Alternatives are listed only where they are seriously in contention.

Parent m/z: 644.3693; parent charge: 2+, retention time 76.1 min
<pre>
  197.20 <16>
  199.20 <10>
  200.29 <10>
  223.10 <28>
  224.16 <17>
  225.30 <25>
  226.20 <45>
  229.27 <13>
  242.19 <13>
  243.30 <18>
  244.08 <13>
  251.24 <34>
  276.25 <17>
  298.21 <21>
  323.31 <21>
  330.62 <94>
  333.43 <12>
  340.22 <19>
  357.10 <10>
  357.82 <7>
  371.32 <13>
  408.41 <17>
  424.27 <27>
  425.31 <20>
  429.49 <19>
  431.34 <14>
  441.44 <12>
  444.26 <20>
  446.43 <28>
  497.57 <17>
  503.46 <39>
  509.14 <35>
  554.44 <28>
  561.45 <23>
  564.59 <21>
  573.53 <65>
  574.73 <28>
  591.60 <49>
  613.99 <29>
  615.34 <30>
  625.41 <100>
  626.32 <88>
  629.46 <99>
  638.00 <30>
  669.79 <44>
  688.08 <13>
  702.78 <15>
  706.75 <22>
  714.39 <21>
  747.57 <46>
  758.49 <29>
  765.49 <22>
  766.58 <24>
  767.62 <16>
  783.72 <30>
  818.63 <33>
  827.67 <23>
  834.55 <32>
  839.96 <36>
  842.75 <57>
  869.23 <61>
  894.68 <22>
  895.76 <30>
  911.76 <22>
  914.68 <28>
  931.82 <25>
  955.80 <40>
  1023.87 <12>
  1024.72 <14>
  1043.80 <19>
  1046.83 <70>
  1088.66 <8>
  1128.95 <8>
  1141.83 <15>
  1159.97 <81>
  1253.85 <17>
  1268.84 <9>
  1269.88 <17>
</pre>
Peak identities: 333.43 is y2+ +WK, 446.43 is y3+ +L, 561.45 is y4+ +D, 747.57 is y6+ +SV, 818.63 is y7+ +A, 931.82 is y8+ +L, 1046.83 is y9+ +D, 1159.97 is y10+ +L, 242.19 is b2+ +KL, 842.75 is b8+, 955.80 is b9+ +L, 1141.83 is b10+ +W, 429.49 is y3-NH3+, 225.30 is b2-NH3+
Shortlist: {"KLDLASVDLWK": "99%"}
Modifications: none
Elemental formula: C60H98N14O17
Error: +0.5 ppm
Share of listed intensity explained: 22%
Bonds covered: 9 of 10
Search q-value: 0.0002
Neutral mass: 1286.724 Da
Residues the ladder does not order: S6-V7

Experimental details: The enzyme used for digestion was trypsin. Fragments were measured at unit resolution, so match them within 0.5 m/z.